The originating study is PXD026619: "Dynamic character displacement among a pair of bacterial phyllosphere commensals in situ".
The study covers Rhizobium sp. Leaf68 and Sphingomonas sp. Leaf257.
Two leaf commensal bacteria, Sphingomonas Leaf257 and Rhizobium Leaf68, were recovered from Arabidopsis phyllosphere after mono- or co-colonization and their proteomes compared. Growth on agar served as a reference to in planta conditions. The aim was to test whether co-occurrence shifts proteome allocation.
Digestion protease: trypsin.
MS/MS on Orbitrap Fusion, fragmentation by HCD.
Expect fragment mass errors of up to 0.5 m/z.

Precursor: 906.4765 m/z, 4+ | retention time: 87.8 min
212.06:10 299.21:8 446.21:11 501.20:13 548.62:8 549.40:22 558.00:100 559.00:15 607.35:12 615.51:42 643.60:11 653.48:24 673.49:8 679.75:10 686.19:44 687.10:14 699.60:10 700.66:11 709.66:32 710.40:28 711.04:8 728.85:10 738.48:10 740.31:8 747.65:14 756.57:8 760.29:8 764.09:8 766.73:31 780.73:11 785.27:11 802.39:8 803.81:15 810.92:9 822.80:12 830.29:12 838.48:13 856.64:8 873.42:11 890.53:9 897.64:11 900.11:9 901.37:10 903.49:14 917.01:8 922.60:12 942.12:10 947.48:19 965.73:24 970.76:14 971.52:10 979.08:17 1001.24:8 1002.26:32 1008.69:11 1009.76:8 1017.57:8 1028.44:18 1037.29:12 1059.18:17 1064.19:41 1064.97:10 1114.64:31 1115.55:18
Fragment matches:
| m/z | ion |
|---|---|
| 446.21 | y4 |
| 673.49 | y6 +NI |
| 802.39 | y7 +E |
| 903.49 | y8 +T |
| 1017.57 | y9 +N |
| 1114.64 | y10 +P |
| 558.00 | y10^2+ |
| 607.35 | y11^2+ +V |
| 890.53 | y17^2+ |
| 922.60 | b18^2+ |
| 615.51 | b18^3+ |
| 979.08 | b19^2+ +I |
| 1028.44 | b20^2+ +V |
| 686.19 | b20^3+ |
| 1064.19 | b21^2+ +A |
| 709.66 | b21^3+ |
| 766.73 | b23^3+ +IG |
| 785.27 | y7-17 |
| 917.01 | y18-18^2+ |
| 1115.55 | y10 isotope |
Candidates, best first: {"AAM[Oxidation]KGPDGKVETAEFSHAIVAIGIVPNTENIGLEK": "90%"}
Mods: oxidation on M3; Monoisotopic mass: 3621.8712 Da; Share of listed intensity explained: 46%; Cleavages seen: 12 of 34; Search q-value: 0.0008; Precursor neutral mass: 3621.877 Da